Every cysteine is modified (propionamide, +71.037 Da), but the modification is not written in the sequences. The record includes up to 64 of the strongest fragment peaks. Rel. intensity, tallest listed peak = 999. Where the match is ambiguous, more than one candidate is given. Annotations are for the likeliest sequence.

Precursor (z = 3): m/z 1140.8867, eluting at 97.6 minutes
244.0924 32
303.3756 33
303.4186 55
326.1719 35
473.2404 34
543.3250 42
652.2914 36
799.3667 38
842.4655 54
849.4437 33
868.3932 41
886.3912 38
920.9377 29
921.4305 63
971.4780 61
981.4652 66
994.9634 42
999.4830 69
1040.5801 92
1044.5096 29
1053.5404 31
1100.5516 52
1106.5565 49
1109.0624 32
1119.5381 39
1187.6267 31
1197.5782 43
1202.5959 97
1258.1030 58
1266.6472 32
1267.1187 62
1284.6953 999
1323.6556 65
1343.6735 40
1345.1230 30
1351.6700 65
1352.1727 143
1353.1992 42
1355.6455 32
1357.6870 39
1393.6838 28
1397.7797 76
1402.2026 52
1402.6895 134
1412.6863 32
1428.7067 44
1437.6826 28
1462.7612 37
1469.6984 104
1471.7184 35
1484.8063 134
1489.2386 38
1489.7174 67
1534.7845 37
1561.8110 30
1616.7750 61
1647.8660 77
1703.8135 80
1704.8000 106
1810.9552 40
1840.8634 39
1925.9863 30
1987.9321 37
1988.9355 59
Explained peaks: {"y7": 849.44, "y9": 1053.54, "y11": 1197.58, "y13": 1355.65, "y14": 1412.69, "y15": 1469.70, "y16": 1616.78, "y17": 1703.81, "y18": 1840.86, "y18 2+": 920.94, "y19": 1987.93, "y21 2+": 1100.55, "y23 2+": 1202.60, "y26 2+": 1351.67, "y27 2+": 1402.20, "y28 2+": 1489.24, "y24-NH3 2+": 1258.10, "y27-NH3 2+": 1393.68, "y26 2+ 13C": 1352.17, "y19 13C": 1988.94}
Best candidate: LSDQCTGLQGFLVFHSFGGGTGSGFTSLLMER
Conf.: probable
PTMs: only the fixed ones | Calculated mass: 3419.6278 Da | Mass error: +3.0 ppm | Matched intensity: 26% | Backbone bonds with an ion: 15 of 31 | Protein: Tubulin alpha-4A chain (TUBA4A, P68366) | Position in protein: 125-156 | Observed mass: 3419.638 Da | Order not shown by the fragments: L1-Q4, G7-Q9, G10-F11, L12-V13, G20-T21, G22-S23, G24-F25, T26-R32

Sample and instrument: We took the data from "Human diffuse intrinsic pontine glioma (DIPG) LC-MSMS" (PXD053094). Sample organism: Homo sapiens. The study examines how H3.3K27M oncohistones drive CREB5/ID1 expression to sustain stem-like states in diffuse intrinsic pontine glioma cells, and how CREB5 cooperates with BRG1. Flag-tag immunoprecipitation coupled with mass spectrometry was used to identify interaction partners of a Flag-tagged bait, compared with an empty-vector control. Sample details: material: anti-Flag immunoprecipitate from whole-cell lysate; extract: Flag affinity pull-down, SDS-PAGE gel bands. Proteolytic enzyme: trypsin. Instrument used: Q Exactive HF. Fragmentation used: HCD.